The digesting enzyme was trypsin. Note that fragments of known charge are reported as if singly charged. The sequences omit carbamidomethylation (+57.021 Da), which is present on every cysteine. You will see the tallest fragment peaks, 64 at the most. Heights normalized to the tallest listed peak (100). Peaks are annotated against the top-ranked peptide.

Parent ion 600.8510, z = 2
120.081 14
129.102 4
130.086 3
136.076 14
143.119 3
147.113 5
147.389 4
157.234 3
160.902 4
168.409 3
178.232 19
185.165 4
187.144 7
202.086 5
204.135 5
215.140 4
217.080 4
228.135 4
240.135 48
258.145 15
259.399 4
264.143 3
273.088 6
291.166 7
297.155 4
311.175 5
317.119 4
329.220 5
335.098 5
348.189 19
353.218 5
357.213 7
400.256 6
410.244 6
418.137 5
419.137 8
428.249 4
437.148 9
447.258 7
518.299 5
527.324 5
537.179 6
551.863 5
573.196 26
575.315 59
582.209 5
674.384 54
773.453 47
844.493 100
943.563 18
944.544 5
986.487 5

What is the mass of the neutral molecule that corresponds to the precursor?
1199.687 Da, i.e. (m/z − 1.00728) × 2.

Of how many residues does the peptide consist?
Length: 14 residues.

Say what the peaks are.
129.102 is y1-H2O, 130.086 is y1-NH3, 147.113 is y1, 204.135 is y2, 228.135 is internal VGA, 240.135 is b3-H2O, 258.145 is b3, 291.166 is y3, 329.220 is a4, 348.189 is y4, 357.213 is b4, 400.256 is a5, 410.244 is b5-H2O, 428.249 is b5, 447.258 is y5, 518.299 is y6, 527.324 is b6, 575.315 is y7, 674.384 is y8, 773.453 is y9, 844.493 is y10, 943.563 is y11

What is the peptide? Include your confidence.
GSLVAVVGAVGSGK, 99%

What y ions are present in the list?
y1, y2, y3, y4, y5, y6, y7, y8, y9, y10 and y11.